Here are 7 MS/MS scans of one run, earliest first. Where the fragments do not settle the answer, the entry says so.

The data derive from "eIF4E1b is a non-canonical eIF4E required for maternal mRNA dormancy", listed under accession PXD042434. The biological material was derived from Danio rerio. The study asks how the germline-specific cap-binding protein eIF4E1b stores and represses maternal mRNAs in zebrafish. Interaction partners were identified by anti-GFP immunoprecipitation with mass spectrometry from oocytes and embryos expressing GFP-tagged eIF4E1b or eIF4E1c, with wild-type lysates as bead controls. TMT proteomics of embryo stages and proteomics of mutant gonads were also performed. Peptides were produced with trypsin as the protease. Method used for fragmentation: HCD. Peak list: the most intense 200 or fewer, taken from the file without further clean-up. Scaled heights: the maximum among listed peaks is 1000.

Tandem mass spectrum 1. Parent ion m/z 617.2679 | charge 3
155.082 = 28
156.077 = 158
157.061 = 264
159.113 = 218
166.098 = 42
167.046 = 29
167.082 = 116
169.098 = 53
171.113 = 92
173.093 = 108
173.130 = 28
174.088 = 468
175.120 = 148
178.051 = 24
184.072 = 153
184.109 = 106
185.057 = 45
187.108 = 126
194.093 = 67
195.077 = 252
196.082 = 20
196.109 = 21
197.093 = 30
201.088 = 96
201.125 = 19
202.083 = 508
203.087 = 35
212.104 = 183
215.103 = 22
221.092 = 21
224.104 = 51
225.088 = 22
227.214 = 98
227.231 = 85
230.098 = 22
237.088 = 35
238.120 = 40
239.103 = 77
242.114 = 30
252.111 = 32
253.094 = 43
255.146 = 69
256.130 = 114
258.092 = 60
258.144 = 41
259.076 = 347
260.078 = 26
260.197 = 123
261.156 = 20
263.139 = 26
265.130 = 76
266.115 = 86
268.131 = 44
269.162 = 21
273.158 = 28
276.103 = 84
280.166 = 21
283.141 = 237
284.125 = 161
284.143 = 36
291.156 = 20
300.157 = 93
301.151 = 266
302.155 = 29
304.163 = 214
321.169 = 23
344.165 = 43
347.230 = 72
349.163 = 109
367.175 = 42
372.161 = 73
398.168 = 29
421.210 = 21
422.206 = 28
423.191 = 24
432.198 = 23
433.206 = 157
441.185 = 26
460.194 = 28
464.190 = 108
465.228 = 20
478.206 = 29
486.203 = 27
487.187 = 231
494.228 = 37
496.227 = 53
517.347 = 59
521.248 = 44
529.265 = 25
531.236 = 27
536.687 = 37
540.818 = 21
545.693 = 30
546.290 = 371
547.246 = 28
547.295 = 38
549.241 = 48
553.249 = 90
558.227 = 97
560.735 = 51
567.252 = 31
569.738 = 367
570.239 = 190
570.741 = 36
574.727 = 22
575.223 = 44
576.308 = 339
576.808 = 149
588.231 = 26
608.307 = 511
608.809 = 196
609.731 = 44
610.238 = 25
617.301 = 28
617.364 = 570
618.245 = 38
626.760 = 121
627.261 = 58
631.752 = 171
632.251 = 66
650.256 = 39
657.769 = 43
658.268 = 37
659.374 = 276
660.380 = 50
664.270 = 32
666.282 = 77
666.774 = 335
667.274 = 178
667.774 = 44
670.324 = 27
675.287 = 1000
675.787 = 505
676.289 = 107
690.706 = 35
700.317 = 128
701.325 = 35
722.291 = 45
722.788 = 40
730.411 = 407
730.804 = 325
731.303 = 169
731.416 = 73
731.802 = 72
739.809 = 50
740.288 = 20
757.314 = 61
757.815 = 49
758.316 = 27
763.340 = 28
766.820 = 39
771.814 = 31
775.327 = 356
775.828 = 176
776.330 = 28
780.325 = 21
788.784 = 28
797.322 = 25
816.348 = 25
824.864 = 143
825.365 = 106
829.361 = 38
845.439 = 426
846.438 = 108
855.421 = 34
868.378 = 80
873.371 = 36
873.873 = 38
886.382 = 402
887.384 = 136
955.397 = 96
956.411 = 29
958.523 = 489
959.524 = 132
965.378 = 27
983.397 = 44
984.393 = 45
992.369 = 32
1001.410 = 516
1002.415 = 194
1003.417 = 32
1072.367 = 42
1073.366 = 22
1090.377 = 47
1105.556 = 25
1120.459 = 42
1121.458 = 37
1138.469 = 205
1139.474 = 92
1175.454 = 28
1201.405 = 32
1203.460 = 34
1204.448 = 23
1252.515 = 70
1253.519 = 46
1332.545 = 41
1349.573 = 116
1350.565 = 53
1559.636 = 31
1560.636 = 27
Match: NSVAEPNHN[+0.9840]GEFGC[+45.9877]SLK, fairly confident
Fragment assignments:
675.29  y12(2+)
1001.41  y9
202.08  b2
675.79  y12(2+) 13C
174.09  a2
886.38  y8
569.74  y10(2+)
775.33  y14(2+)
666.77  y12-17(2+)
730.80  y13-18(2+)
301.15  b3
283.14  b3-18
159.11  internal SV-28
1138.47  y10
1002.42  y9 13C
570.24  y10(2+) 13C
212.10  internal PN
667.27  y12-17(2+) 13C
775.83  y14(2+) 13C
731.30  y13-18(2+) 13C
284.13  b3-17
184.07  b2-18
824.86  y15(2+)
887.38  y8 13C
700.32  y6
187.11  internal SV
260.20  y2
626.76  y11(2+)
1349.57  y12
349.16  internal PNH
464.19  internal PNHN[+0.9840]
173.09  internal AE-28
676.29  y12(2+) 13C2
825.37  y15(2+) 13C
184.11  internal PN-28
201.09  internal AE
300.16  internal VAE
171.11  internal VA
1139.47  y10 13C
553.25  y5
868.38  y16(2+)
666.28  y12-18(2+)
731.80  y13-18(2+) 13C2
347.23  y3
1252.52  y11
627.26  y11(2+) 13C
169.10  internal SV-18
496.23  y4
1350.57  y12 13C
560.74  y10-18(2+)
739.81  y13(2+)
1253.52  y11 13C
984.39  y9-17
185.06  b2-17
983.40  y9-18
667.77  y12-17(2+) 13C2
253.09  internal HN[+0.9840]
1120.46  y10-18
258.14  internal SVA
1332.55  y12-17
766.82  y14-17(2+)
650.26  internal PNHN[+0.9840]GE
829.36  y7
1121.46  y10-18 13C
284.14  b3-18 13C
570.74  y10(2+) 13C2
203.09  b2 13C
701.33  y6 13C
252.11  internal NH
1003.42  y9 13C2
478.21  internal EPNH
302.16  b3 13C
273.16  a3
173.13  internal SL-28
776.33  y14(2+) 13C2
816.35  y15-17(2+)
201.13  internal SL

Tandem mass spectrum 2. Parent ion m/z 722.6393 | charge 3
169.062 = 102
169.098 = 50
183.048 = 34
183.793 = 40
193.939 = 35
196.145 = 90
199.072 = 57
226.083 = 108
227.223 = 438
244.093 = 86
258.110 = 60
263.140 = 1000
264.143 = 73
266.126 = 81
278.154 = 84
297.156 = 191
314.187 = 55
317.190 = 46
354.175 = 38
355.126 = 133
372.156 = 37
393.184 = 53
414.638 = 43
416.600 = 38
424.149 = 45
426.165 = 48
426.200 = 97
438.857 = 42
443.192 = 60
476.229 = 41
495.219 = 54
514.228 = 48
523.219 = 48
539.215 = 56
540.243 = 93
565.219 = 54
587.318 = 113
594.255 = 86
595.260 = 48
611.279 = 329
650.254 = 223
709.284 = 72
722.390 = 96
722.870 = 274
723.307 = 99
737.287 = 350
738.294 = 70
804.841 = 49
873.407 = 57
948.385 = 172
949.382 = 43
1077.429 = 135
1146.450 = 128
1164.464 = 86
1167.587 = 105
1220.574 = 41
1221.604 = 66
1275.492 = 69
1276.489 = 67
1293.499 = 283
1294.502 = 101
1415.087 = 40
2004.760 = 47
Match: AN[-17.0265]GESAHSPNESEPAQENAPF, leaning
Fragment assignments:
263.14  y2
737.29  b8
611.28  internal PAQENA
1293.50  b13
650.25  b7
297.16  internal PAQ
948.39  b10
1077.43  b11
355.13  b4
1146.45  b12-18
226.08  b3
169.06  b2
1294.50  b13 13C
426.20  internal EPAQ
540.24  internal PAQEN
244.09  internal NE
1164.46  b12
264.14  y2 13C
738.29  b8 13C
1275.49  b13-18
1276.49  b13-18 13C
443.19  internal AQEN
258.11  internal QE
873.41  y8
539.22  b11(2+)
169.10  internal PA
424.15  b5-18
949.38  b10 13C

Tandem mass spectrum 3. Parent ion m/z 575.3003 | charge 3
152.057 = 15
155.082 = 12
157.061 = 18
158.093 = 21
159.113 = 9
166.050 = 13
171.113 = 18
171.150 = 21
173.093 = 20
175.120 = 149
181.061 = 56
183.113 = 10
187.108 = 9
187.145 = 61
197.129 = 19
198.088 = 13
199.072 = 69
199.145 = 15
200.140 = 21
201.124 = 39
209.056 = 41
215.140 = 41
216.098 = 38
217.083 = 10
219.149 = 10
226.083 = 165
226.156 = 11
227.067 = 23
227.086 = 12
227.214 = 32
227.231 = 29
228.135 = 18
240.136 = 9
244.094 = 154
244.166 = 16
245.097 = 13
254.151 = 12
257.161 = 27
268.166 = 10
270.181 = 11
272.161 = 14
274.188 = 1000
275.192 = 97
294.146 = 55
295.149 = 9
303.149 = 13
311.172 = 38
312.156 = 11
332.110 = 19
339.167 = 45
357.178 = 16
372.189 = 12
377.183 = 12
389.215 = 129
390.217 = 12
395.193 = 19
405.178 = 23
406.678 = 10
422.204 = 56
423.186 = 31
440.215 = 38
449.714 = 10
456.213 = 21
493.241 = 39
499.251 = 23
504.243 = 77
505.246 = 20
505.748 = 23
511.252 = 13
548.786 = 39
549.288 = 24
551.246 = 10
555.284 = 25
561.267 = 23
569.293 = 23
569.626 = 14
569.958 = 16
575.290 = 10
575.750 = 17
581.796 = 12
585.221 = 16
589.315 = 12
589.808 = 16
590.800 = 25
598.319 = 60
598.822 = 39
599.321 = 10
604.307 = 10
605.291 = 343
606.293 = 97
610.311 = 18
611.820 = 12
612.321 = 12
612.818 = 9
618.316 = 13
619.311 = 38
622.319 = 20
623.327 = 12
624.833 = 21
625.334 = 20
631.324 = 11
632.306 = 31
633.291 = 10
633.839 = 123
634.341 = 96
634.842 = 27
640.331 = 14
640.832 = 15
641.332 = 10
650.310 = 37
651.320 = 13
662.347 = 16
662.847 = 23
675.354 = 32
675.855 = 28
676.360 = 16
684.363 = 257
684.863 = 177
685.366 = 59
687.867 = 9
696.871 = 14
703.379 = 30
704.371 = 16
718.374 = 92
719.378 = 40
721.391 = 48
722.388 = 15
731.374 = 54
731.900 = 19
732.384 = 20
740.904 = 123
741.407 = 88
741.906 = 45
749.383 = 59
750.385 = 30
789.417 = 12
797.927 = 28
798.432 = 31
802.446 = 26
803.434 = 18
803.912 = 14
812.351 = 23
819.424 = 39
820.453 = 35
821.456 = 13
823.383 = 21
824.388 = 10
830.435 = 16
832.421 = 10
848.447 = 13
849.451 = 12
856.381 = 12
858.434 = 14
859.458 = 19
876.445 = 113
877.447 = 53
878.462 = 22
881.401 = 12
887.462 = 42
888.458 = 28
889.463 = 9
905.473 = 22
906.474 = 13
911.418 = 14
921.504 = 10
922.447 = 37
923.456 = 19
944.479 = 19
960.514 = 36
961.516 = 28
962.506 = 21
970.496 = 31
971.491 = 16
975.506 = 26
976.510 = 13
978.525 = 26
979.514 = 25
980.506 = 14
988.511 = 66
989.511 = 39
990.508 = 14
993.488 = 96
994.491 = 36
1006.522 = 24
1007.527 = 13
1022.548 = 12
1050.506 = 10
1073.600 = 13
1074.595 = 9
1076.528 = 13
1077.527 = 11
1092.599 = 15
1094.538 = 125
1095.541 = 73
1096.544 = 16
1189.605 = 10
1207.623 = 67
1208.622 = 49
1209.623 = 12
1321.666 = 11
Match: not identified

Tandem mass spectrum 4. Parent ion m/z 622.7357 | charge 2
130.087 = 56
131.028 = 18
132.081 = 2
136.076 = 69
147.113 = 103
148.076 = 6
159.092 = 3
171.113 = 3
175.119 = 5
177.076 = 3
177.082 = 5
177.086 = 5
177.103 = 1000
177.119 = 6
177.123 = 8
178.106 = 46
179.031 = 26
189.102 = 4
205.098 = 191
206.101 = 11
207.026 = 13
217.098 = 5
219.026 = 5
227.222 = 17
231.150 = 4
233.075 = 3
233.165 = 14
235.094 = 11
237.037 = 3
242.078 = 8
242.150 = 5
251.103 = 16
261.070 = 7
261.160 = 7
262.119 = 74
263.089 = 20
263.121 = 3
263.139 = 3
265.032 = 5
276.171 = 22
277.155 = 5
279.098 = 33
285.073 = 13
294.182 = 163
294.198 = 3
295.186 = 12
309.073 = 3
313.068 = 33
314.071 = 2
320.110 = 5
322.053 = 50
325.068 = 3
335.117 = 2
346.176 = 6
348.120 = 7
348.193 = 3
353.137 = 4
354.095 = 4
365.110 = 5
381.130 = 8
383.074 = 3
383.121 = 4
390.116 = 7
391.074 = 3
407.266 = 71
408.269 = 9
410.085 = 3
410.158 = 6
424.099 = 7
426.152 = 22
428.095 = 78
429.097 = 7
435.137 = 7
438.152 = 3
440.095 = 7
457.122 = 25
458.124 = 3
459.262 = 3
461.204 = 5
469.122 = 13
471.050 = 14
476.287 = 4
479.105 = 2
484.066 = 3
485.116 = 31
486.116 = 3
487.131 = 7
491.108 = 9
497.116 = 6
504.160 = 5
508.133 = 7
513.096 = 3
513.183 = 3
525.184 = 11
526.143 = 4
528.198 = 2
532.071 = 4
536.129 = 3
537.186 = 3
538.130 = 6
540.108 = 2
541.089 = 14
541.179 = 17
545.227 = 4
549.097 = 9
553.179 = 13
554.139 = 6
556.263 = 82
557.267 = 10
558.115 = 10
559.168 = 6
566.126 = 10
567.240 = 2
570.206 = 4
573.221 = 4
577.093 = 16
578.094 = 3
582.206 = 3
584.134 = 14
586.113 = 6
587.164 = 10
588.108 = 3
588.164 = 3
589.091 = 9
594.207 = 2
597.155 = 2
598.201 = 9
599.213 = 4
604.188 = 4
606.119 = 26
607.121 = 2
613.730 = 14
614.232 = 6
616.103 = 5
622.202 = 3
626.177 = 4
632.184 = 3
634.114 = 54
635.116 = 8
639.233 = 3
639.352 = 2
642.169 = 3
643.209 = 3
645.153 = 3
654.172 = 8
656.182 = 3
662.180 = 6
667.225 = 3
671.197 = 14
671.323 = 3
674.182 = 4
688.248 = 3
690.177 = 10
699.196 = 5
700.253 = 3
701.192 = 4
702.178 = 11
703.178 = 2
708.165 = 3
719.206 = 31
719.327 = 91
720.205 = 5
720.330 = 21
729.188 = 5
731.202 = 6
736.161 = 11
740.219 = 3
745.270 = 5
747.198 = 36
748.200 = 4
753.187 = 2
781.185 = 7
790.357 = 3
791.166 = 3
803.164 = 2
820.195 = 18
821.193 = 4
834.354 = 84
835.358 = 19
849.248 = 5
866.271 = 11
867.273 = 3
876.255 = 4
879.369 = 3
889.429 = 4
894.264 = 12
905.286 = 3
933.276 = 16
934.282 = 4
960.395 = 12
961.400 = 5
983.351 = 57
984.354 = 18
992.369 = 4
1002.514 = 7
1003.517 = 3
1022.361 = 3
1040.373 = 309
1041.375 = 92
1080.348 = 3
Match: GFGC[+45.9877]DYC[+45.9877]LFK, fairly confident
Fragment assignments:
177.10  a2
1040.37  y8
205.10  b2
294.18  y2
147.11  y1
1041.38  y8 13C
719.33  y5
834.35  y6
556.26  y4
428.10  internal C[+45.9877]DY
262.12  b3
407.27  y3
136.08  Y immonium
983.35  y7
130.09  y1-17
322.05  internal GC[+45.9877]D
178.11  a2 13C
313.07  internal YC[+45.9877]
279.10  internal DY
485.12  internal GC[+45.9877]DY
179.03  internal GC[+45.9877]-28
426.15  internal YC[+45.9877]L
276.17  y2-18
720.33  y5 13C
263.09  internal C[+45.9877]L
835.36  y6 13C
820.20  b7-18
984.35  y7 13C
541.18  internal DYC[+45.9877]L
251.10  internal DY-28
577.09  internal C[+45.9877]DYC[+45.9877]
933.28  b8-18
671.20  b6-18
233.17  internal LF-28
613.73  p-18(2+)
207.03  internal GC[+45.9877]
469.12  internal FGC[+45.9877]D
285.07  internal YC[+45.9877]-28
295.19  y2 13C
206.10  b2 13C
235.09  internal C[+45.9877]L-28
557.27  y4 13C
408.27  y3 13C
261.16  internal LF
508.13  b5-18
429.10  internal C[+45.9877]DY 13C
614.23  p-18(2+) 13C
410.16  internal C[+45.9877]LF
265.03  internal C[+45.9877]D
277.16  y2-17
934.28  b8-18 13C
573.22  internal YC[+45.9877]LF
354.10  internal FGC[+45.9877]
821.19  b7-18 13C
526.14  b5
263.12  b3 13C
237.04  internal C[+45.9877]D-28
486.12  internal GC[+45.9877]DY 13C
1022.36  y8-18
578.09  internal C[+45.9877]DYC[+45.9877] 13C
1080.35  b9-18
314.07  internal YC[+45.9877] 13C

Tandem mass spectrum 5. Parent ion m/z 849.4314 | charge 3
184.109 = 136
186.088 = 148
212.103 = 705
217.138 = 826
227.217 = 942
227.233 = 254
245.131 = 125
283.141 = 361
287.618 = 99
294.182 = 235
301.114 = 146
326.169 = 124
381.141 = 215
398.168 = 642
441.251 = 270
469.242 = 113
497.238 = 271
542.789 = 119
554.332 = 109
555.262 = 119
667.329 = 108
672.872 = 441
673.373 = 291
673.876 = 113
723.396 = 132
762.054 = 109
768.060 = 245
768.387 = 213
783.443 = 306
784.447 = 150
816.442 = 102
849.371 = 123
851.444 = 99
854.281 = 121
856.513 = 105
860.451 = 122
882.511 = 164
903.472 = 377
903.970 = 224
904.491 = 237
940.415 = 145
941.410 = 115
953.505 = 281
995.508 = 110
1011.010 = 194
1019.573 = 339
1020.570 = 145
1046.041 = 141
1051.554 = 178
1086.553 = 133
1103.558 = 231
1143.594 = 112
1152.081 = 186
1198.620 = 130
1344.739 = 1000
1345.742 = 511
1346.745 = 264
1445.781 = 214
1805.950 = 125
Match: IMPNADVSSWTPLN[+0.9840]HVTQLFFK, fairly confident
Fragment assignments:
1344.74  y11
217.14  a2
212.10  internal PN
398.17  internal PNAD
1345.74  y11 13C
672.87  y11(2+)
903.47  y15(2+)
283.14  internal PNA
1019.57  y8
783.44  y6
673.37  y11(2+) 13C
497.24  internal PNADV
441.25  y3
1346.75  y11 13C2
768.06  y20(3+)
294.18  y2
903.97  y15(2+) 13C
1445.78  y12
882.51  y7
784.45  y6 13C
186.09  internal NA
301.11  internal NAD
1020.57  y8 13C
1046.04  y18(2+)
184.11  internal PN-28
723.40  y12(2+)
1805.95  y15
245.13  b2
673.88  y11(2+) 13C2
554.33  y4
816.44  y13(2+)
851.44  y14-17(2+)

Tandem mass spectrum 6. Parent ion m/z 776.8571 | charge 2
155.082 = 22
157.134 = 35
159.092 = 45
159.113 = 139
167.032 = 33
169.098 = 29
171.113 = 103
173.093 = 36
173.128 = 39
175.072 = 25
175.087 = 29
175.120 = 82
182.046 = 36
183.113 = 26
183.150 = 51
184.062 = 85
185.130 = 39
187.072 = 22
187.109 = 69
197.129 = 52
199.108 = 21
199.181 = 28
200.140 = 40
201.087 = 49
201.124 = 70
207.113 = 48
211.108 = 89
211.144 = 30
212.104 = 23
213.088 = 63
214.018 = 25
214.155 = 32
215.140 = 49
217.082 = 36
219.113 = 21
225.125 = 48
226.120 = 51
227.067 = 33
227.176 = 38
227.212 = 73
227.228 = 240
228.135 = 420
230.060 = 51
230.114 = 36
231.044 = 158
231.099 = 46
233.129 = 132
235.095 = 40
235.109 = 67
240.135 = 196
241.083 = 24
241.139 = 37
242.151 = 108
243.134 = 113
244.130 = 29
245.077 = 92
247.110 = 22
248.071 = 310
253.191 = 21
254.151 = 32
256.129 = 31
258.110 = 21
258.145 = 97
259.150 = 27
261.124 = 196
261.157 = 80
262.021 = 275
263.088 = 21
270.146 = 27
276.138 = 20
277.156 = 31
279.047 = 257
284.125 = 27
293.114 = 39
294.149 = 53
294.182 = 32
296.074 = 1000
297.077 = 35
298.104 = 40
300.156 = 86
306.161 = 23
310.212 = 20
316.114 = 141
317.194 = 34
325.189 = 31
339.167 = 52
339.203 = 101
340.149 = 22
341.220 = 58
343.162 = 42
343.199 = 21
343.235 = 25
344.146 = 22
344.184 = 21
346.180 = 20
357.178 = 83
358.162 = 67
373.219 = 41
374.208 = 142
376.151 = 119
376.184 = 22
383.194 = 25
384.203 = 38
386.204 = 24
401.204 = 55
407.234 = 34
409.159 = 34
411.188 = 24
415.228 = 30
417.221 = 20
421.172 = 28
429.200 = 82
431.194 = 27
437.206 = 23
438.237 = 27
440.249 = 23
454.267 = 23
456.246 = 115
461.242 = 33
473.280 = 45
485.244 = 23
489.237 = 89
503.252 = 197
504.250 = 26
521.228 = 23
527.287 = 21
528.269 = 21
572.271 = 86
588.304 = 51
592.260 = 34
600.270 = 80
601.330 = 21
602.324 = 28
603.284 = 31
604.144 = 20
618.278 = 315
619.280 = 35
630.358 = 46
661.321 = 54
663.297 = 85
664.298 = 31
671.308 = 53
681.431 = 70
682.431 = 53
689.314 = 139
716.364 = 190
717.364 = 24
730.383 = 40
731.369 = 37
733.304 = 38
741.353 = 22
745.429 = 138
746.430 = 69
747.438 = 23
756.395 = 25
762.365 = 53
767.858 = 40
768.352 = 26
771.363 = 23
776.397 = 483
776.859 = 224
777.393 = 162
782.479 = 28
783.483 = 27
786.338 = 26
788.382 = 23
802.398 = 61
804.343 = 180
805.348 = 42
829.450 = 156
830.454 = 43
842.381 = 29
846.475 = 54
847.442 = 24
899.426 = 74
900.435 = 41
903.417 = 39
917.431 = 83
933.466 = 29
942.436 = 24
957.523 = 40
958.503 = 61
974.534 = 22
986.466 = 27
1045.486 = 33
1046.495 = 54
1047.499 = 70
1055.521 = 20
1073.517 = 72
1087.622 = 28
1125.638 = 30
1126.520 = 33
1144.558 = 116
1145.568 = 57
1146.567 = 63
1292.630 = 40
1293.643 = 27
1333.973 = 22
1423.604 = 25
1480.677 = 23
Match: VQIDPYLEDAIC[+45.9877]Q, fairly confident
Fragment assignments:
296.07  y2
228.14  b2
618.28  internal PYLED
279.05  y2-17
776.86  p(2+)
503.25  internal PYLE
716.36  b6
829.45  b7
374.21  internal PYL
316.11  internal EDA
689.31  internal PYLEDA
376.15  internal DPY
1144.56  b10
456.25  b4
211.11  b2-17
489.24  internal IDPY
300.16  internal DAI
357.18  internal QID
429.20  internal LEDA
1073.52  b9
358.16  internal LED
1146.57  b10 13C2
341.22  b3
1145.57  b10 13C
830.45  b7 13C
298.10  internal EDA-18
200.14  a2
767.86  p-18(2+)
619.28  internal PYLED 13C
297.08  y2 13C
409.16  y3
438.24  b4-18
717.36  b6 13C
521.23  internal YLED
340.15  internal LED-18

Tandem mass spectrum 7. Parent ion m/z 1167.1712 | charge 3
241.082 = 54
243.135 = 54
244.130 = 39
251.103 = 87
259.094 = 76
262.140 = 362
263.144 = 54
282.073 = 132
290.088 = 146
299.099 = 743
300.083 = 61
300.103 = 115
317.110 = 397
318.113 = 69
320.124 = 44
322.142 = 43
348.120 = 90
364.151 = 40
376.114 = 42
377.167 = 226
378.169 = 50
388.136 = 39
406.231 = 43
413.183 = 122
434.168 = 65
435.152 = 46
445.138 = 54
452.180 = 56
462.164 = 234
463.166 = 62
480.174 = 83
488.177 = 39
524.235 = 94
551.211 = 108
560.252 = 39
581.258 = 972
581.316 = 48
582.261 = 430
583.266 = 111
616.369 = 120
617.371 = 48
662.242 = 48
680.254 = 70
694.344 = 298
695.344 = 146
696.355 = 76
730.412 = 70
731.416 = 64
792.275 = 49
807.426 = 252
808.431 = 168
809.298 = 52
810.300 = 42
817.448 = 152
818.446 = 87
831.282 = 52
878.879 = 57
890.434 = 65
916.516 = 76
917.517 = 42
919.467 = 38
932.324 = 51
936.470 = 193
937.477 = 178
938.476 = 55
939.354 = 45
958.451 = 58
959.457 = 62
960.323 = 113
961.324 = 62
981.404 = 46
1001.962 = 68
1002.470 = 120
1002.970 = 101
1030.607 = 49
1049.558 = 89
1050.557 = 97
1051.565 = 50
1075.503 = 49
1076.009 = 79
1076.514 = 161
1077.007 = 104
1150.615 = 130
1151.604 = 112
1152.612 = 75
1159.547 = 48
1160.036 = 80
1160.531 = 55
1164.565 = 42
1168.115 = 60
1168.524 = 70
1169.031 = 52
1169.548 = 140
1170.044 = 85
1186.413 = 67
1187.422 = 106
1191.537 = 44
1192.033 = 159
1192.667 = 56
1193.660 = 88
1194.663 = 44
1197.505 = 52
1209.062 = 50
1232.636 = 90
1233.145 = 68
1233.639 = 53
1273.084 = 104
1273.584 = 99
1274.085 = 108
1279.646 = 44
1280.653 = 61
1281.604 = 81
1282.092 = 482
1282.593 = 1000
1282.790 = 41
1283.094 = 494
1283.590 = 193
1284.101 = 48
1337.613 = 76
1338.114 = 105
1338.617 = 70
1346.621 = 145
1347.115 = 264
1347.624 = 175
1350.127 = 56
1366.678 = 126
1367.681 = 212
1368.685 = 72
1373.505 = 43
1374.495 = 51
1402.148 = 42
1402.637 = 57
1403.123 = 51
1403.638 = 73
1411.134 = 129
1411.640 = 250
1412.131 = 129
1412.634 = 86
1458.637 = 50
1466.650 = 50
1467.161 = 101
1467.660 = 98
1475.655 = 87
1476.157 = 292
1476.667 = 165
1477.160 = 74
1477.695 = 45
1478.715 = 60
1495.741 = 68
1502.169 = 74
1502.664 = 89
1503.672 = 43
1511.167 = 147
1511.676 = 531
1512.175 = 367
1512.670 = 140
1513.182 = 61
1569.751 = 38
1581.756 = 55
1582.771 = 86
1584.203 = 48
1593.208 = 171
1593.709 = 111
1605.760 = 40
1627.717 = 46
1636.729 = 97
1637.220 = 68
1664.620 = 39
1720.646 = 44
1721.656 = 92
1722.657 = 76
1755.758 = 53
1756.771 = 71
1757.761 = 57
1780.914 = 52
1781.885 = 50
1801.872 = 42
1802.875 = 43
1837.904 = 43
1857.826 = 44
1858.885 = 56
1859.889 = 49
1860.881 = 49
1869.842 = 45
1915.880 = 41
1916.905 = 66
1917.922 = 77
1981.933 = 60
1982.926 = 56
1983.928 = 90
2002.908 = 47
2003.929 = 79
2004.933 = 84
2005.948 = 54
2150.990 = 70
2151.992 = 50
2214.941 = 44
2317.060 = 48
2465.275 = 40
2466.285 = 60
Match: unassigned